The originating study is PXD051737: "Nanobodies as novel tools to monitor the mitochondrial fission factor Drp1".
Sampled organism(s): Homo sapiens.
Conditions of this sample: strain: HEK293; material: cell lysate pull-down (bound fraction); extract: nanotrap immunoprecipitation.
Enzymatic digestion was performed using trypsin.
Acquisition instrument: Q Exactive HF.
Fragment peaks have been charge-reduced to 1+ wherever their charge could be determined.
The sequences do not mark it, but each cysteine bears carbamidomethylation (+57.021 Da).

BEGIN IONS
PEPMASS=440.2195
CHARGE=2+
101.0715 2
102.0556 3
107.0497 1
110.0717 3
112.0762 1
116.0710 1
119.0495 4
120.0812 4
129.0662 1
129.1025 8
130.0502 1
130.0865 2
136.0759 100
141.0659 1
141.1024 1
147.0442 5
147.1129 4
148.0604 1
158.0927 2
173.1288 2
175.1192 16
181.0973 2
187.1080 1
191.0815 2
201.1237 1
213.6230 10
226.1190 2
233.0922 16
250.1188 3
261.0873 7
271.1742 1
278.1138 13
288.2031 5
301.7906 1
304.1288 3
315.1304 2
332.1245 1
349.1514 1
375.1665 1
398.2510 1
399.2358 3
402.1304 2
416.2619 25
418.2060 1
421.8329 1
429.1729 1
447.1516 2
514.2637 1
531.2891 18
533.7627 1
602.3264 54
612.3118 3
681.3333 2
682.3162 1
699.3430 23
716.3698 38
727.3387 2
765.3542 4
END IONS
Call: YNADQIR
Match probability: 99%
Alternative assignments: none in contention
Monoisotopic mass: 878.4246 Da | Precursor mass error: -0.2 ppm | Matched intensity: 76% | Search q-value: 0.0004 | Protein's organism: Homo sapiens | Residues the ladder does not order: none
Annotated peaks: 136.0759: Imm-Y; 602.3264: y5; 716.3698: y6; 416.2619: y3; 699.3430: y6-NH3; 531.2891: y4; 175.1192: y1; 278.1138: b2; 261.0873: b2-NH3; 288.2031: y2; 250.1188: a2; 399.2358: y3-NH3; 158.0927: y1-NH3; 101.0715: Imm-Q; 447.1516: b4-NH3; 315.1304: int(ADQ); 349.1514: b3; 271.1742: y2-NH3; 514.2637: y4-NH3; 429.1729: int(NADQ); 332.1245: b3-NH3; 398.2510: y3-H2O